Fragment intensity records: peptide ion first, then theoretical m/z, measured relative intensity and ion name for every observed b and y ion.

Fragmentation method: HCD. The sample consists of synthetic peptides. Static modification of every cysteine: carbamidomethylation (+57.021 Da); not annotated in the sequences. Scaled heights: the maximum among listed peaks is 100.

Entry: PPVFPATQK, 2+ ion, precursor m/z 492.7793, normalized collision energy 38
147.113[36] <y1>; 195.113[14] <b2>; 272.658[7] <y5++>; 275.171[10] <y2>; 294.181[20] <b3>;
346.192[4] <y6++>; 376.219[18] <y3>; 441.250[51] <b4>; 444.253[16] <y8++>; 447.256[8] <y4>;
538.302[4] <b5>; 544.309[100] <y5>; 609.340[20] <b6>; 691.377[61] <y6>; 710.387[9] <b7>;
790.446[17] <y7>; 887.499[24] <y8>

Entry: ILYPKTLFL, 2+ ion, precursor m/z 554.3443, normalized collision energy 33
132.102[23] <y1>; 227.175[98] <b2>; 279.170[23] <y2>; 359.729[10] <y6++>; 390.239[5] <b3>;
392.254[1] <y3>; 441.260[4] <y7++>; 487.292[1] <b4>; 493.302[3] <y4>; 621.397[18] <y5>;
716.434[10] <b6>; 718.450[100] <y6>; 829.518[11] <b7>; 881.513[66] <y7>; 976.587[4] <b8>;
994.597[6] <y8>

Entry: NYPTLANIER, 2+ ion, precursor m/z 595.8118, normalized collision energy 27
175.119[2] <y1>; 278.114[14] <b2>; 304.162[1] <y2>; 358.208[1] <y6++>; 375.166[3] <b3>;
408.732[1] <y7++>; 417.246[1] <y3>; 457.259[100] <y8++>; 476.214[1] <b4>; 531.289[5] <y4>;
538.790[5] <y9++>; 589.298[1] <b5>; 602.326[12] <y5>; 660.335[1] <b6>; 715.410[11] <y6>;
816.457[9] <y7>; 913.510[78] <y8>; 1076.573[1] <y9>

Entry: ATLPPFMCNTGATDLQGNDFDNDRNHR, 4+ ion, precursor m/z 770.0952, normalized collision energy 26
173.092[18] <b2>; 175.119[16] <y1>; 286.176[4] <b3>; 291.665[5] <y4++>; 383.229[5] <b4>;
406.200[10] <y6++>; 480.282[4] <b5>; 534.245[12] <y13+++>; 537.247[15] <y8++>; 582.322[4] <y4>;
606.270[8] <y15+++>; 627.350[7] <b6>; 651.782[9] <y10++>; 680.293[100] <y11++>; 697.349[8] <y5>;
744.322[63] <y12++>; 758.391[19] <b7>; 800.864[47] <y13++>; 858.378[47] <y14++>; 899.051[17] <y23+++>;
908.901[38] <y15++>; 918.421[9] <b8>; 931.401[98] <y24+++>; 944.420[17] <y16++>; 972.931[47] <y17++>;
1023.455[13] <y18++>; 1032.464[9] <b9>; 1080.476[7] <y19++>; 1261.570[7] <b12>

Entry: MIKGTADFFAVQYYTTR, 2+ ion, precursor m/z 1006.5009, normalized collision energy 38
175.119[65] <y1>; 245.132[9] <b2>; 377.214[15] <y3>; 430.248[26] <b4>; 531.296[9] <b5>;
540.278[26] <y4>; 703.341[29] <y5>; 717.360[9] <b7>; 831.400[49] <y6>; 884.439[22] <y15++>;
1001.505[99] <y8>; 1148.573[73] <y9>; 1295.642[100] <y10>; 1410.669[55] <y11>; 1481.706[37] <y12>;
1582.754[10] <y13>; 1639.775[71] <y14>

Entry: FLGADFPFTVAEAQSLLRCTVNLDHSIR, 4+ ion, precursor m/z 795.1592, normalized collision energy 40
175.119[28] <y1>; 261.160[35] <b2>; 288.203[4] <y2>; 318.181[25] <b3>; 375.235[6] <y3>;
389.218[4] <b4>; 495.265[6] <y12+++>; 504.245[8] <b5>; 512.294[100] <y4>; 627.321[8] <y5>;
651.314[8] <b6>; 685.852[4] <y11++>; 740.405[4] <y6>; 742.394[4] <y12++>; 748.366[2] <b7>;
798.936[3] <y13++>; 842.452[11] <y14++>; 854.448[9] <y7>; 895.435[2] <b8>; 906.481[10] <y15++>;
941.999[21] <y16++>; 953.516[3] <y8>; 1006.521[18] <y17++>; 1042.039[39] <y18++>; 1054.564[2] <y9>;
1091.573[21] <y19++>; 1142.097[29] <y20++>; 1214.595[4] <y10>; 1215.632[17] <y21++>; 1264.158[24] <y22++>

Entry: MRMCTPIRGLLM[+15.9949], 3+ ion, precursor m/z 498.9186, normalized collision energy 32
166.053[100] <y1>; 279.137[15] <y2>; 419.189[8] <b3>; 523.756[20] <b8++>; 552.267[24] <b9++>;
579.220[9] <b4>; 608.809[72] <b10++>; 665.351[61] <b11++>; 680.268[14] <b5>; 815.481[20] <y7>

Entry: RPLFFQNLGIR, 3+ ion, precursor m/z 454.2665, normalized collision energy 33
175.119[23] <y1>; 229.658[1] <y4++>; 254.161[10] <b2>; 257.660[1] <b4++>; 288.203[7] <y2>;
331.195[3] <b5++>; 345.224[73] <y3>; 367.245[38] <b3>; 395.224[3] <b6++>; 452.245[2] <b7++>;
458.309[28] <y4>; 508.787[2] <b8++>; 514.314[100] <b4>; 572.352[60] <y5>; 661.382[35] <b5>;
700.410[15] <y6>; 789.441[15] <b6>; 847.478[4] <y7>; 903.484[18] <b7>; 1073.589[1] <b9>

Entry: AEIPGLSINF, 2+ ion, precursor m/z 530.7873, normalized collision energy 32
166.086[50] <y1>; 201.087[100] <b2>; 280.129[46] <y2>; 468.245[18] <b5>; 581.329[13] <b6>;
650.351[8] <y6>; 668.361[8] <b7>; 747.404[71] <y7>

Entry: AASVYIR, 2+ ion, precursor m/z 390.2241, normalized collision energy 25
143.081[24] <b2>; 175.119[32] <y1>; 230.114[12] <b3>; 288.203[9] <y2>; 451.266[100] <y3>;
550.335[18] <y4>; 637.367[71] <y5>; 708.404[10] <y6>

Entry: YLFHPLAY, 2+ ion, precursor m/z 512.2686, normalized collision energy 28
182.081[100] <y1>; 253.118[37] <y2>; 277.155[31] <b2>; 329.671[1] <b5++>; 366.202[1] <y3>;
386.213[8] <b6++>; 421.732[8] <b7++>; 424.223[1] <b3>; 430.737[1] <y7++>; 463.255[75] <y4>;
561.282[36] <b4>; 600.314[8] <y5>; 658.335[7] <b5>; 747.382[82] <y6>; 771.419[42] <b6>;
842.456[83] <b7>; 860.466[34] <y7>

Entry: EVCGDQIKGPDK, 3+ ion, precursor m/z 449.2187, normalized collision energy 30
147.113[31] <y1>; 229.118[7] <b2>; 262.140[7] <y2>; 272.658[4] <y5++>; 329.200[1] <y6++>;
359.193[12] <y3>; 393.229[8] <y7++>; 416.214[79] <y4>; 450.743[16] <y8++>; 479.254[95] <y9++>;
542.758[1] <b10++>; 544.309[47] <y5>; 559.269[100] <y10++>; 600.272[7] <b11++>; 608.803[2] <y11++>;
657.393[23] <y6>; 785.452[10] <y7>; 900.479[9] <y8>; 957.500[9] <y9>

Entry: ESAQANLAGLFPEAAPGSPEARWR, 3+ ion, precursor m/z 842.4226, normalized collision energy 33
175.119[20] <y1>; 217.082[10] <b2>; 288.119[3] <b3>; 416.178[4] <b4>; 487.215[8] <b5>;
528.273[25] <y9++>; 563.791[6] <y10++>; 588.336[10] <y4>; 599.310[27] <y11++>; 601.258[4] <b6>;
712.357[59] <y13++>; 714.342[3] <b7>; 785.892[30] <y14++>; 814.432[7] <y6>; 842.434[47] <y15++>;
870.944[78] <y16++>; 906.463[100] <y17++>; 958.485[6] <y8>; 963.005[36] <y18++>; 1020.026[69] <y19++>;
1055.538[53] <y9>; 1055.545[53] <y20++>; 1119.574[9] <y21++>; 1126.575[7] <y10>; 1423.708[9] <y13>

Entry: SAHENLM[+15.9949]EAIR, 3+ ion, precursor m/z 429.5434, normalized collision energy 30
159.076[5] <b2>; 175.119[30] <y1>; 288.203[19] <y2>; 296.135[12] <b3>; 318.163[4] <y5++>;
326.656[3] <b6++>; 359.240[45] <y3>; 374.705[3] <y6++>; 400.174[1] <b7++>; 425.178[15] <b4>;
488.283[100] <y4>; 539.221[48] <b5>; 635.318[22] <y5>; 652.305[49] <b6>; 799.340[3] <b7>